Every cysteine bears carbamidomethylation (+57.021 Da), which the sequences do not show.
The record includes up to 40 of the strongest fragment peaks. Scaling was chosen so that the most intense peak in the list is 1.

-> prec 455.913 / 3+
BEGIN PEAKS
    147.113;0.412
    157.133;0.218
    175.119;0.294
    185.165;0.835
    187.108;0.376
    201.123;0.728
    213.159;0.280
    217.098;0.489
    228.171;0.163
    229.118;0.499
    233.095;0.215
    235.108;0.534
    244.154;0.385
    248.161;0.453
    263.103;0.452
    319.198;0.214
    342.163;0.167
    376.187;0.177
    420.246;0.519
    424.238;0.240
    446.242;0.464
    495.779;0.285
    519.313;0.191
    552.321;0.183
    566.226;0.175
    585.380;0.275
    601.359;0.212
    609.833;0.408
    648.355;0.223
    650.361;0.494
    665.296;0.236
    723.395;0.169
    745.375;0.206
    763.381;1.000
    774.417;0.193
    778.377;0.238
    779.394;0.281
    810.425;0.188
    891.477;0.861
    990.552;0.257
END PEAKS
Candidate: FDIVKDEVTATK (prob. 99%)
Calculated monoisotopic mass: 1364.7187 Da
Explained intensity: 66%
Bonds covered: 11 of 11
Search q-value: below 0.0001
Protein: Translation initiation factor IF-2 (infB, Q6MMS6)
Residues: 722-733
Protein's organism: Bdellovibrio bacteriovorus
Assigned peaks: y1 (147.113), internal-IV-28 (185.165), internal-VT (201.123), internal-IV (213.159), internal-VK (228.171), internal-DI (229.118), a2 (235.108), y2 (248.161), b2 (263.103), y3 (319.198), b3 (376.187), y4 (420.246), y8^2+ (446.242), y9^2+ (495.779), y5 (519.313), y10^2+ (552.321), y11^2+ (609.833), y6 (648.355), y7-18 (745.375), y7 (763.381), y8 (891.477), y9 (990.552)

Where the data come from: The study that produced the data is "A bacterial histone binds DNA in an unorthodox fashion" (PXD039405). Sample details: organism: Bdellovibrio bacteriovorus; material: cells; extract: whole cell extract; method: Q Exactive, HCD, 120 min gradient. The digest was prepared with trypsin. Fragmentation by HCD.